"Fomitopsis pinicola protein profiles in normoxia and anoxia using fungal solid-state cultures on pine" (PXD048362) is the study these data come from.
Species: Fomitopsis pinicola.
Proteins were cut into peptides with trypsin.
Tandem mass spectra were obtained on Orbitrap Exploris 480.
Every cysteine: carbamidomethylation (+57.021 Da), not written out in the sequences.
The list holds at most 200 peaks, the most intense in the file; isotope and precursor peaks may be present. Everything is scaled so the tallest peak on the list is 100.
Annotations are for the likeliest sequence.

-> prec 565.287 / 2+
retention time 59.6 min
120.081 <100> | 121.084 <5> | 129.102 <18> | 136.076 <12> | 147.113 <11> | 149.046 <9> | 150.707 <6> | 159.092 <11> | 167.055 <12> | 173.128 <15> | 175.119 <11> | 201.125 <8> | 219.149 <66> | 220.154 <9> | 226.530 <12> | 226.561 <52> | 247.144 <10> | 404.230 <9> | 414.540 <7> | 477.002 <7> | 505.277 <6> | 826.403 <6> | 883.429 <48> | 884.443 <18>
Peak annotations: 147.113 = y1, 404.230 = y3, 505.277 = y4, 826.403 = y7, 883.429 = y8, 247.144 = b2, 129.102 = y1-H2O, 201.125 = y2-NH3, 219.149 = a2, 120.081 = imm F, 159.092 = imm W, 121.084 = imm F M+1, 220.154 = a2 M+1
Rank 1: FVGSFSTWAK
Confidence: confident
Modifications: none | Calculated mass: 1128.5604 Da | Intensity explained: 66% | Bonds covered: 5 of 9 | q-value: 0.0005 | From protein: Uncharacterized protein (DAEQUDRAFT_730553, A0A165MWB1) | Position in protein: 179-188 | Neutral mass: 1128.559 Da